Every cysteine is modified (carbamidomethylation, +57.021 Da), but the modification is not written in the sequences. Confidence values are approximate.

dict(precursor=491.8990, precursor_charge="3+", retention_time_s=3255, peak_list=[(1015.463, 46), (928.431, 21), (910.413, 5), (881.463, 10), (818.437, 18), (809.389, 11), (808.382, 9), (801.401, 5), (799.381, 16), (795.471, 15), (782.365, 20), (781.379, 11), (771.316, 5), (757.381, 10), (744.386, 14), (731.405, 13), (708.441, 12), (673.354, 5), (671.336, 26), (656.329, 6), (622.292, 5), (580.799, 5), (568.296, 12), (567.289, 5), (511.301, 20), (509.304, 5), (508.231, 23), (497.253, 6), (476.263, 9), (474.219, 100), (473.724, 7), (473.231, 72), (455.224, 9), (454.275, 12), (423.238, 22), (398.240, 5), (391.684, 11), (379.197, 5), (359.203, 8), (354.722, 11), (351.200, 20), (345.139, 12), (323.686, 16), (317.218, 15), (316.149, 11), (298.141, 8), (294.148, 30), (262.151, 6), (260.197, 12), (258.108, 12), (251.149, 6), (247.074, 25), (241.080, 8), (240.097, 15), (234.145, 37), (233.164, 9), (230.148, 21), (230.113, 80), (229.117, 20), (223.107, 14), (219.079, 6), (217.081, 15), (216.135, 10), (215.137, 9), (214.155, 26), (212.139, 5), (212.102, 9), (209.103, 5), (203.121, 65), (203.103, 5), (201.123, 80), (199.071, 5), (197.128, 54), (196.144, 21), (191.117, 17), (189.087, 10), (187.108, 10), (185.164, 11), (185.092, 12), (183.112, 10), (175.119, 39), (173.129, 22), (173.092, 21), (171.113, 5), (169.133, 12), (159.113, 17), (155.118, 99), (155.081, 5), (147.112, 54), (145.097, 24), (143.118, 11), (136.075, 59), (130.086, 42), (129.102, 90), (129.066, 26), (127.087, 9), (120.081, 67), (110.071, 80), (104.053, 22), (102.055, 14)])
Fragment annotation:
mz,ion
102.055,immonium E
104.053,immonium M
110.071,immonium H
129.102,y1-H2O+
130.086,y1-NH3+
147.112,y1+
159.113,y3++
203.121,a2+
260.197,y2+
298.141,int DLS-H2O
316.149,int DLS
317.218,y3+
345.139,int SEQ
391.684,y7-NH3++
454.275,y4+
508.231,y9++
511.301,y5+
622.292,y11++
671.336,y6+
782.365,y7-NH3+
799.381,y7+
910.413,y8-H2O+
928.431,y8+
1015.463,y9+
ID: VMDLSEQCGHGLK
Certainty: very high
Other candidates: n/a
Modified residues: only the fixed ones
Molecular formula: C60H100N18O21S2
Calculated mass: 1472.6752 Da
Intensity explained: 31%
Protein: GTP-binding protein 4 (Gtpbp4, Q99ME9)
Taxon: Mus musculus
Observed mass: 1472.675 Da
Order not fixed by the main ion series: V1-M2, D3-L4

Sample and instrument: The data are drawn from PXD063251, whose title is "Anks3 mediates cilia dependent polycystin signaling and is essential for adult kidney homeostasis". Sample origin: Mus musculus. Recorded for this sample: strain: Pkd1 flox/flox; Pax8rtTA; TetOCre; material: primary kidney cell culture; extract: anti-Anks3 immunoprecipitate, 75 kDa gel band. Proteins were subjected to digestion with trypsin. Instrument = Q Exactive Plus.